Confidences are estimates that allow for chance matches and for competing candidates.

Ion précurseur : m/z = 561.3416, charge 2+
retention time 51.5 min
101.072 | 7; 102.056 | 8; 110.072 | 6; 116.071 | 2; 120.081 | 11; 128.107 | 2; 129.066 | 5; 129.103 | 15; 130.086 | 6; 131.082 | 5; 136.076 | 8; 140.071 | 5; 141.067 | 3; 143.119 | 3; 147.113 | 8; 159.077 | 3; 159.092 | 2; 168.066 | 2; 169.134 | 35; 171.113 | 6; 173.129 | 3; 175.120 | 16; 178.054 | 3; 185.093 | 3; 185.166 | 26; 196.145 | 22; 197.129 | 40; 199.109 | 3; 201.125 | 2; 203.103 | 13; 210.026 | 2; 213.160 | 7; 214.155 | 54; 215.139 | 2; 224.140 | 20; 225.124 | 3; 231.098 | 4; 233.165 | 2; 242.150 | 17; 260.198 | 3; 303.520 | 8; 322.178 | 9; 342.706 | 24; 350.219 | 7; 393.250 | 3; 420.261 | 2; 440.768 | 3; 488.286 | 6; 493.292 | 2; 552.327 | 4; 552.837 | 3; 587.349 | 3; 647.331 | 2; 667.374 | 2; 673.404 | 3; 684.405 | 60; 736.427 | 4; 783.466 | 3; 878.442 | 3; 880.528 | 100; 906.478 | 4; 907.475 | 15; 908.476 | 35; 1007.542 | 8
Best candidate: QLPVPVALER
Assignment confidence: 0.99
Elemental formula: C51H88N14O14 | Theoretical neutral mass: 1120.6604 Da | Mass error: +7.3 ppm | Explained intensity: 60%
Matched peaks:
101.072 | 7 a1; 102.056 | 8 immonium E; 110.072 | 6 n/a; 116.071 | 2 n/a; 120.081 | 11 n/a; 128.107 | 2 n/a; 129.066 | 5 n/a; 129.103 | 15 n/a; 130.086 | 6 n/a; 131.082 | 5 n/a; 136.076 | 8 n/a; 140.071 | 5 n/a; 141.067 | 3 n/a; 143.119 | 3 internal VA-CO; 147.113 | 8 n/a; 159.077 | 3 n/a; 159.092 | 2 n/a; 168.066 | 2 n/a; 169.134 | 35 internal PV-CO; 171.113 | 6 internal VA; 173.129 | 3 n/a; 175.120 | 16 y1; 178.054 | 3 n/a; 185.093 | 3 n/a; 185.166 | 26 n/a; 196.145 | 22 n/a; 197.129 | 40 internal PV; 199.109 | 3 n/a; 201.125 | 2 n/a; 203.103 | 13 n/a; 210.026 | 2 n/a; 213.160 | 7 n/a; 214.155 | 54 a2; 215.139 | 2 n/a; 224.140 | 20 b2-H2O; 225.124 | 3 b2-NH3; 231.098 | 4 n/a; 233.165 | 2 n/a; 242.150 | 17 b2; 260.198 | 3 n/a; 303.520 | 8 n/a; 322.178 | 9 b3-NH3; 342.706 | 24 y6²⁺; 350.219 | 7 n/a; 393.250 | 3 internal PVPV; 420.261 | 2 b4-H2O; 440.768 | 3 y8²⁺; 488.286 | 6 y4; 493.292 | 2 n/a; 552.327 | 4 n/a; 552.837 | 3 n/a; 587.349 | 3 y5; 647.331 | 2 n/a; 667.374 | 2 y6-NH3; 673.404 | 3 n/a; 684.405 | 60 y6; 736.427 | 4 n/a; 783.466 | 3 n/a; 878.442 | 3 n/a; 880.528 | 100 y8; 906.478 | 4 n/a; 907.475 | 15 n/a; 908.476 | 35 n/a; 1007.542 | 8 n/a

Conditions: Sample organism: Cohnella sp. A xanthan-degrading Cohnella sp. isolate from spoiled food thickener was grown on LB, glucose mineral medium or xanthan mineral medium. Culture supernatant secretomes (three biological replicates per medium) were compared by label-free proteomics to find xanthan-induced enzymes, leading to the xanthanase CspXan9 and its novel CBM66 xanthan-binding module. Experimental condition: strain: 56 VKM B-36720; genome: JAZDQE000000000; material: culture supernatant (secretome); extract: in-gel tryptic digest. Protease: trypsin. Acquisition details: instrument Q Exactive HF, fragmentation HCD.